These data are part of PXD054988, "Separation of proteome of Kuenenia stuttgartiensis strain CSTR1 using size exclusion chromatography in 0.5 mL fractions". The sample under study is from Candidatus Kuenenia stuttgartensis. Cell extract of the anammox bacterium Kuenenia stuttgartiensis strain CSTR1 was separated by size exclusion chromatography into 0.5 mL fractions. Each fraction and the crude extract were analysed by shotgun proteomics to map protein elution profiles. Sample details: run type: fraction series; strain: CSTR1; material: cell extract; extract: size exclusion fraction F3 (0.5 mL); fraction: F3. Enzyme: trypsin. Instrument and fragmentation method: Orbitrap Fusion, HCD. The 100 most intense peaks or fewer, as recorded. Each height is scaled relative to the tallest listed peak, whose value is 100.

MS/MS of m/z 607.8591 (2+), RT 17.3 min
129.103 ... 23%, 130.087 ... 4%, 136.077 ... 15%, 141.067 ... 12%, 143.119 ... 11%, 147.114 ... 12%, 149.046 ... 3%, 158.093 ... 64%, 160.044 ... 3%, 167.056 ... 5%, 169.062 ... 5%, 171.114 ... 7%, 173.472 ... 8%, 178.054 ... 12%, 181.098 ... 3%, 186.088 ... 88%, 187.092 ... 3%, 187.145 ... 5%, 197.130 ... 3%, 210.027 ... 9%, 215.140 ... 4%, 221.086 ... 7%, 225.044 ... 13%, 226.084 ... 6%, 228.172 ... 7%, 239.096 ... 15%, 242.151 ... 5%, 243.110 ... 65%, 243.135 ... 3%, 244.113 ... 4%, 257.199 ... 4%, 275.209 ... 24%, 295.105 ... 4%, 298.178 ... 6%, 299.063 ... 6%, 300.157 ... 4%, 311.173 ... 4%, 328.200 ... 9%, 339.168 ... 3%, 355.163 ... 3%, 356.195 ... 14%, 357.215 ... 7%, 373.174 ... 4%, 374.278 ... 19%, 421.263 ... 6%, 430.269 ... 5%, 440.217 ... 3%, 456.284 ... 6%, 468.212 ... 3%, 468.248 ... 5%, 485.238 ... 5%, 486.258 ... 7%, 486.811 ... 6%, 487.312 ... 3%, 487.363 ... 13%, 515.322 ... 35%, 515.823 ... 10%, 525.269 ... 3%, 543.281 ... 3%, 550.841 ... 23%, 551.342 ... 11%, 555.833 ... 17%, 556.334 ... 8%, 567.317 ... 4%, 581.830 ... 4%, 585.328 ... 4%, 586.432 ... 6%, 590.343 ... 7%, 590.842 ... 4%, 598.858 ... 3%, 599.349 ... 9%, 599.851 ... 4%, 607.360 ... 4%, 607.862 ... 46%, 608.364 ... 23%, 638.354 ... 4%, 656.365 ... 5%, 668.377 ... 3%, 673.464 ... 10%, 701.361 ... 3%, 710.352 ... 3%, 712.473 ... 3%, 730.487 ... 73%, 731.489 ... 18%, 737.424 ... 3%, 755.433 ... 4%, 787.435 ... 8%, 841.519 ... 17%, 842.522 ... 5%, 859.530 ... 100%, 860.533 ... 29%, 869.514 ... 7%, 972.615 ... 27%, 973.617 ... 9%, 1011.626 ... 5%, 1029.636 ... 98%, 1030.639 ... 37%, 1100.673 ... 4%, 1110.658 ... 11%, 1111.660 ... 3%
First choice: NAGLEGSVIVKK
Reliability: 99%
Modified residues: none
Formula: C53H95N15O17
Calculated monoisotopic mass: 1213.7030 Da
Error: +0.5 ppm
Backbone bonds with an ion: 11 of 11
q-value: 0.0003
Neutral mass: 1213.704 Da
Order taken from the database: none
Peak labels:
mz,ion
129.103,y1-H2O
130.087,y1-NH3
143.119,int. GL-CO
147.114,y1
158.093,a2
169.062,b2-NH3
171.114,int. GL
186.088,b2
187.092,b2 M+1
215.140,int. LE-CO
226.084,b3-NH3
228.172,int. VK
242.151,int. AGL
243.110,b3
243.135,int. LE
244.113,b3 M+1
257.199,y2-H2O
275.209,y2
300.157,int. GLE
328.200,a4
339.168,b4-NH3
356.195,b4
357.215,int. GSVI
373.174,int. EGSV
374.278,y3
421.263,y8-H2O^2
430.269,y8^2
468.212,b5-NH3
485.238,b5
486.811,y9^2
487.312,y9^2 M+1
487.363,y4
515.322,y10^2
515.823,y10^2 M+1
550.841,y11^2
551.342,y11^2 M+1
586.432,y5
598.858,parent-H2O^2
599.349,parent-NH3^2
599.851,parent-NH3^2 M+1
607.862,parent^2
608.364,parent^2 M+1
673.464,y6
710.352,b8-H2O
712.473,y7-H2O
730.487,y7
731.489,y7 M+1
841.519,y8-H2O
842.522,y8-H2O M+1
859.530,y8
860.533,y8 M+1
972.615,y9
973.617,y9 M+1
1011.626,y10-H2O
1029.636,y10
1030.639,y10 M+1
1100.673,y11